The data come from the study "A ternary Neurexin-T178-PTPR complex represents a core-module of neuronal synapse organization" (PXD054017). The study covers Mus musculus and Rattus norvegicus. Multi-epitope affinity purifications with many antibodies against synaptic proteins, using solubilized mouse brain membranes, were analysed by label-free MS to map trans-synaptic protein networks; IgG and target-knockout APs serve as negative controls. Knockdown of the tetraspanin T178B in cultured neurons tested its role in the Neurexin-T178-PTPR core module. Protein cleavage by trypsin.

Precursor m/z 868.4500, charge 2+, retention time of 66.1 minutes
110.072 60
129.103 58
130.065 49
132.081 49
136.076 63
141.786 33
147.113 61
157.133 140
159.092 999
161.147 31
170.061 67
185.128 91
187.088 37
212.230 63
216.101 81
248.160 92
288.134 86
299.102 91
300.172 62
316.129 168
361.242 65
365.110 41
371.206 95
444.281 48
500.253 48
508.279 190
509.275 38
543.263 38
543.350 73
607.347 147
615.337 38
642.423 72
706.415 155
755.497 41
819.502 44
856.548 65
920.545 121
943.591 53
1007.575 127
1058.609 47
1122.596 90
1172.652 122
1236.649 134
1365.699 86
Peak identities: {"y1-H2O": 129.103, "y1": 147.113, "a2": 157.133, "immonium W": 159.092, "b2": 185.128, "y2": 248.160, "internal WE-CO": 288.134, "internal LW": 300.172, "internal WE": 316.129, "y3": 361.242, "b3": 371.206, "y4-CH4SO": 444.281, "b4": 500.253, "y4": 508.279, "y5-CH4SO": 543.350, "y5": 607.347, "y6": 706.415, "y7-CH4SO": 755.497, "y7": 819.502, "y8-CH4SO": 856.548, "y8": 920.545, "y9": 1007.575, "y10-CH4SO": 1058.609, "y10": 1122.596, "y11-CH4SO": 1172.652, "y11": 1236.649, "y12": 1365.699}
Candidate: ALWENN[Deamidated]STIVVM[Oxidation]LTK
P(correct): 95%
Theoretical neutral mass: 1734.8862 Da; Explained intensity: 79%; Cleavages seen: 13 of 14; Neutral mass: 1734.885 Da